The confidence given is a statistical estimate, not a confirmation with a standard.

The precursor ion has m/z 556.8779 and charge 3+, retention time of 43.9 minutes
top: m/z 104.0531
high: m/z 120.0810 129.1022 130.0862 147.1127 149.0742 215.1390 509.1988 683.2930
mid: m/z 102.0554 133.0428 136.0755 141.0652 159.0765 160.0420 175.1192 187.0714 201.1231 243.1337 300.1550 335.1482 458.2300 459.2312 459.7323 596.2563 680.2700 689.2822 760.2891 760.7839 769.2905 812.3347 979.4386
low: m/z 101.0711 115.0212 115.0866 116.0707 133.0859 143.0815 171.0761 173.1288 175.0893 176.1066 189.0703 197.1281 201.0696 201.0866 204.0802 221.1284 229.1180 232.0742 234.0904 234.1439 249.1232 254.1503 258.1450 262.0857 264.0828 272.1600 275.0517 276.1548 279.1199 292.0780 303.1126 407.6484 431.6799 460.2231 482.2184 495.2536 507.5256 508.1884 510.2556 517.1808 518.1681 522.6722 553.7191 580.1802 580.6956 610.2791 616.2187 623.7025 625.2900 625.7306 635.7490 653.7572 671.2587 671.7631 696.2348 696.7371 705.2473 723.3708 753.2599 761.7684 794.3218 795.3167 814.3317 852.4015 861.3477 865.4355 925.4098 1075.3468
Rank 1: MC[+57.0215]AAEAAVSDDSFEK, carrying a calcium ion in place of two protons (+37.947 Da) at an undetermined site (highly likely, 90%)
Peaks accounted for: 102.0554 -> E immonium, 104.0531 -> M immonium, 120.0810 -> F immonium, 129.1022 -> y1-H2O, 130.0862 -> y1-NH3, 133.0428 -> C(cam) immonium, 147.1127 -> y1, 258.1450 -> y2-H2O, 264.0828 -> a2, 276.1548 -> y2, 292.0780 -> b2, 303.1126 -> internal C[+57.0215]AA, 509.1988 -> y9-H2O++, 510.2556 -> y4, 553.7191 -> y10++, 616.2187 -> b6-H2O, 653.7572 -> y12++, 680.2700 -> y13-H2O++, 689.2822 -> y13++, 760.2891 -> y14-H2O++, 760.7839 -> y14-NH3++, 769.2905 -> y14++

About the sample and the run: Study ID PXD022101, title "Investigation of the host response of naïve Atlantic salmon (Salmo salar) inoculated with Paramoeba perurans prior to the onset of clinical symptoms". Sample source (organism): Salmo salar. Experimental condition: material: blood serum. The proteins were cleaved with trypsin. The instrument was Q Exactive, and the fragmentation method was HCD.